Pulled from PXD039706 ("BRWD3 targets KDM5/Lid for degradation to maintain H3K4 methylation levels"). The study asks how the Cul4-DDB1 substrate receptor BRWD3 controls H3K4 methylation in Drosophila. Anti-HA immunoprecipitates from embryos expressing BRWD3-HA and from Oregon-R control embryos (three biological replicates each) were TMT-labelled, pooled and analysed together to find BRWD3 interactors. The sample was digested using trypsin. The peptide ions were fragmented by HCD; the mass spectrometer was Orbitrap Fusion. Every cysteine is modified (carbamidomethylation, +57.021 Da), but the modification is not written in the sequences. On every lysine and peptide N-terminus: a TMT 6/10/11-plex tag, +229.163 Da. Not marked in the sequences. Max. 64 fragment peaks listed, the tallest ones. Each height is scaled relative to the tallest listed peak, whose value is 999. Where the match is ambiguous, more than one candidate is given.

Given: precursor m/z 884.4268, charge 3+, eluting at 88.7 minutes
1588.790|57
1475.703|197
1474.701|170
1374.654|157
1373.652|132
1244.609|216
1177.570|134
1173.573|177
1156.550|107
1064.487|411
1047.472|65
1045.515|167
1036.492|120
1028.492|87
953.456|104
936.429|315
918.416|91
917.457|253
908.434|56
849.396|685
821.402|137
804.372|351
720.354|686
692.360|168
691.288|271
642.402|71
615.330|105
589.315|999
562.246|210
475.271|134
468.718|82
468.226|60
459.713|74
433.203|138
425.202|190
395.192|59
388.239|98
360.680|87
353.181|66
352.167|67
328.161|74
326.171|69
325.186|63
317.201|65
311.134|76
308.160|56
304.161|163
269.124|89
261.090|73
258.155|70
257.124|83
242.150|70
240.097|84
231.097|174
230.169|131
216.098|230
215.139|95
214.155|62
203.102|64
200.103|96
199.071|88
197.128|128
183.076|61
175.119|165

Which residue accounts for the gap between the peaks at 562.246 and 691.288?
For a gap of 129.042, the match is glutamate (E), with residue mass 129.043.

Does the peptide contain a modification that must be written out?
Yes, the peptide is modified: formylation on T20.

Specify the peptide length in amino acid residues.
Its length is 21 residues.

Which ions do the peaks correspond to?
175.119 → y1
304.161 → y2
433.203 → y3
562.246 → y4
691.288 → y5
804.372 → y6
917.457 → y7
1045.515 → y8
1173.573 → y9
1244.609 → y10
1373.652 → y11
1474.701 → y12
317.201 → b1
388.239 → b2
475.271 → b3
589.315 → b4
720.354 → b5
849.396 → b6
936.429 → b7
1064.487 → b8
1177.570 → b9
1028.492 → y8-NH3
1156.550 → y9-NH3
918.416 → b7-H2O
692.360 → a5
821.402 → a6
908.434 → a7
1036.492 → a8
197.128 → internal-LT-H2O
200.103 → internal-AQ
203.102 → internal-TE-CO
214.155 → internal-QL-CO
215.139 → internal-LT
216.098 → internal-SQ
231.097 → internal-TE
242.150 → internal-QL
257.124 → internal-QQ
261.090 → internal-ME
328.161 → internal-AQQ
230.169 → whole tag
1374.654 → y11 iso1
1475.703 → y12 iso1

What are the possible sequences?
SASNMESQLTEAQQLLEEET[+27.9949]R
ID confidence: 90%
Alternative assignments: none close